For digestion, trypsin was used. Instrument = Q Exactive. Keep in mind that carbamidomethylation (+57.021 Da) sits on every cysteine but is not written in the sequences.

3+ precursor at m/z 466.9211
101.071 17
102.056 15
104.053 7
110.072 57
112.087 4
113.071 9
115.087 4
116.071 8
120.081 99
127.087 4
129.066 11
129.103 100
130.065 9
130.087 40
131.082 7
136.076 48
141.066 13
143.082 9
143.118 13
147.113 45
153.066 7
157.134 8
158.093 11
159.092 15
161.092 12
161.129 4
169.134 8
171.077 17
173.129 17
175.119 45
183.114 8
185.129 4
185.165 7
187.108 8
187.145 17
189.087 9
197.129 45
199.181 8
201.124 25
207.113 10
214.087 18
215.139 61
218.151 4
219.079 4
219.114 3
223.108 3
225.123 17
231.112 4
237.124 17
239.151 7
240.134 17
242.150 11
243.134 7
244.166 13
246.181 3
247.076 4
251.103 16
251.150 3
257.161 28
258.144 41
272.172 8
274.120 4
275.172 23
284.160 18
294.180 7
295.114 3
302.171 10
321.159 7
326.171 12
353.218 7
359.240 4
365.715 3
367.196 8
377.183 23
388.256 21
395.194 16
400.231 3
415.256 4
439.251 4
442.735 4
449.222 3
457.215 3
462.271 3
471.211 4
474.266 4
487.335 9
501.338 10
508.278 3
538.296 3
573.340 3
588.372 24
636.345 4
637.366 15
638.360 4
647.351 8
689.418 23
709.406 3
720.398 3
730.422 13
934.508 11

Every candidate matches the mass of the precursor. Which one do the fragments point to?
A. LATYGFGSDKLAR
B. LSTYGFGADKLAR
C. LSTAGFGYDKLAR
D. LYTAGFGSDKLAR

B fits best. Per candidate, the matched b and y ions number 4 for A, 9 for B, 5 for C and 3 for D.

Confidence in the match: 0.90
Interpreted peaks:
120.081  Imm-F
136.076  Imm-Y
175.119  y1
201.124  b2
284.160  b3-H2O
173.129  a2
730.422  y7
934.508  y9
158.093  y1-NH3
302.171  b3
487.335  y4
183.114  b2-H2O
439.251  y8^2
112.087  Imm-R-NH3
359.240  y3
365.715  y7^2